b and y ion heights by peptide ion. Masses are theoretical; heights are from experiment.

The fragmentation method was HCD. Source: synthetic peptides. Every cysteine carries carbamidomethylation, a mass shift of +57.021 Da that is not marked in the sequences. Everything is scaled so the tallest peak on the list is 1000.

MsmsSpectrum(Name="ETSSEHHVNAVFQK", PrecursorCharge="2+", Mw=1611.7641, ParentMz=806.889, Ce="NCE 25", ions=[(1466.666, 149, "b13"), (1338.607, 542, "b12"), (1208.617, 46, "y10"), (1191.539, 772, "b11"), (1092.470, 230, "b10"), (1079.574, 331, "y9"), (1021.433, 172, "b9"), (942.516, 703, "y8"), (907.390, 373, "b8"), (808.322, 347, "b7"), (805.457, 481, "y7"), (742.368, 411, "y13 2+"), (733.837, 786, "b13 2+"), (706.388, 494, "y6"), (691.844, 471, "y12 2+"), (671.263, 444, "b6"), (669.807, 296, "b12 2+"), (648.328, 167, "y11 2+"), (596.273, 425, "b11 2+"), (592.345, 185, "y5"), (546.739, 227, "b10 2+"), (540.291, 386, "y9 2+"), (534.204, 114, "b5"), (521.308, 211, "y4"), (511.220, 47, "b9 2+"), (422.240, 1000, "y3"), (275.171, 490, "y2"), (147.113, 162, "y1")])

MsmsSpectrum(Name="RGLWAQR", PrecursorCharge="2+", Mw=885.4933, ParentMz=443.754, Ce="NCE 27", ions=[(730.399, 743, "y6"), (712.389, 898, "b6"), (584.330, 558, "b5"), (560.294, 138, "y4"), (513.293, 356, "b4"), (374.215, 74, "y3"), (327.214, 94, "b3"), (303.178, 46, "y2"), (292.669, 43, "b5 2+"), (175.119, 1000, "y1")])

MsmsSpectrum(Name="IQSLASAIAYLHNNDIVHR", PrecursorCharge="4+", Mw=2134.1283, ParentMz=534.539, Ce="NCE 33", ions=[(1117.586, 73, "y9"), (1004.502, 245, "y8"), (867.443, 301, "y7"), (847.442, 363, "y15 2+"), (811.924, 268, "y14 2+"), (768.408, 165, "y13 2+"), (753.400, 143, "y6"), (732.889, 364, "y12 2+"), (676.347, 1000, "y11 2+"), (671.372, 173, "b7"), (654.346, 71, "b18 3+"), (640.828, 381, "y10 2+"), (639.357, 59, "y5"), (600.335, 57, "b6"), (565.297, 46, "y15 3+"), (559.297, 298, "y9 2+"), (524.330, 149, "y4"), (513.303, 65, "b5"), (502.755, 542, "y8 2+"), (451.234, 115, "y11 3+"), (442.266, 54, "b4"), (411.246, 282, "y3"), (329.182, 121, "b3"), (312.178, 153, "y2"), (242.150, 295, "b2"), (175.119, 245, "y1")])

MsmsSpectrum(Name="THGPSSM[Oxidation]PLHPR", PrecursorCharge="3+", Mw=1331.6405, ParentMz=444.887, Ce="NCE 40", ions=[(940.467, 35, "y8"), (853.435, 29, "y7"), (714.288, 67, "b7"), (619.367, 1000, "y5"), (567.252, 99, "b6"), (522.315, 171, "y4"), (480.220, 50, "b5"), (427.221, 17, "y7 2+"), (409.231, 452, "y3"), (310.187, 70, "y5 2+"), (296.135, 130, "b3"), (272.172, 577, "y2"), (239.114, 553, "b2"), (205.119, 55, "y3 2+"), (175.119, 270, "y1")])